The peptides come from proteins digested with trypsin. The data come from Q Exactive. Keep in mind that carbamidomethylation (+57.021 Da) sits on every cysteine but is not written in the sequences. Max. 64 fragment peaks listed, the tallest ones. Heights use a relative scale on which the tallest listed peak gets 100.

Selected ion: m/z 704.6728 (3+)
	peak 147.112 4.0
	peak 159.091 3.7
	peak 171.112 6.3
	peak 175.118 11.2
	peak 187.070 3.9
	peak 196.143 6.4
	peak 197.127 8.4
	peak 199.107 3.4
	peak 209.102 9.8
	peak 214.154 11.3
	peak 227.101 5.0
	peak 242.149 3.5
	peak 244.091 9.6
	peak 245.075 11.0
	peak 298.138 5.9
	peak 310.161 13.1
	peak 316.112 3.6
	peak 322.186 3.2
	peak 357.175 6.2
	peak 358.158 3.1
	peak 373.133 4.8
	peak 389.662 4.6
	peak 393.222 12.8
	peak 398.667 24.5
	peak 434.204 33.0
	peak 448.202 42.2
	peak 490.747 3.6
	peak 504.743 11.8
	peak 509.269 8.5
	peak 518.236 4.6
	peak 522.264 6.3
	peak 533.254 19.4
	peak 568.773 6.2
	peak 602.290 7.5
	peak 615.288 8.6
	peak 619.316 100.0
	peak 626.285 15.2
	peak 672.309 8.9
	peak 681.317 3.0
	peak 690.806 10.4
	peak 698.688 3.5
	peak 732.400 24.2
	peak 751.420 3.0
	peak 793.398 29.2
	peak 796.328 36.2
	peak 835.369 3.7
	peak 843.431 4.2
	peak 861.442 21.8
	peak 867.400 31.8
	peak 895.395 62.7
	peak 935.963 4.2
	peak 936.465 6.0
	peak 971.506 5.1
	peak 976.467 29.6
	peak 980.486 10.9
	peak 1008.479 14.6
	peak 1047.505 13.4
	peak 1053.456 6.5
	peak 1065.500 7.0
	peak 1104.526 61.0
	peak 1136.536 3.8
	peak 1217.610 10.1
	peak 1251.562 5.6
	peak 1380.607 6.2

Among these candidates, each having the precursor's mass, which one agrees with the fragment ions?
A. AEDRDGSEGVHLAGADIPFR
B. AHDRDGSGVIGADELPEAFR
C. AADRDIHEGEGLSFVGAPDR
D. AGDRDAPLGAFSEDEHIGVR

Candidate B: AHDRDGSGVIGADELPEAFR.

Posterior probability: 99%
Peak labels: 175.12 (y1); 322.19 (y2); 393.22 (y3); 522.26 (y4); 619.32 (y5); 310.16 (y5^2+); 732.40 (y6); 861.44 (y7); 976.47 (y8); 1047.51 (y9); 1104.53 (y10); 1217.61 (y11); 209.10 (b2); 796.33 (b8); 398.67 (b8^2+); 895.40 (b9); 448.20 (b9^2+); 1008.48 (b10); 504.74 (b10^2+); 1065.50 (b11); 533.25 (b11^2+); 1136.54 (b12); 568.77 (b12^2+); 1251.56 (b13); 626.29 (b13^2+); 1380.61 (b14); 690.81 (b14^2+); 602.29 (y5-NH3); 843.43 (y7-H2O); 389.66 (b8-H2O^2+); 867.40 (a9); 980.49 (a10); 171.11 (internal IG); 187.07 (internal AD); 199.11 (internal PE-CO); 227.10 (internal PE); 242.15 (internal IGA); 244.09 (internal GAD); 245.08 (internal DE); 298.14 (internal PEA); 316.11 (internal ADE); 357.18 (internal IGAD); 358.16 (internal DEL); 373.13 (internal GADE)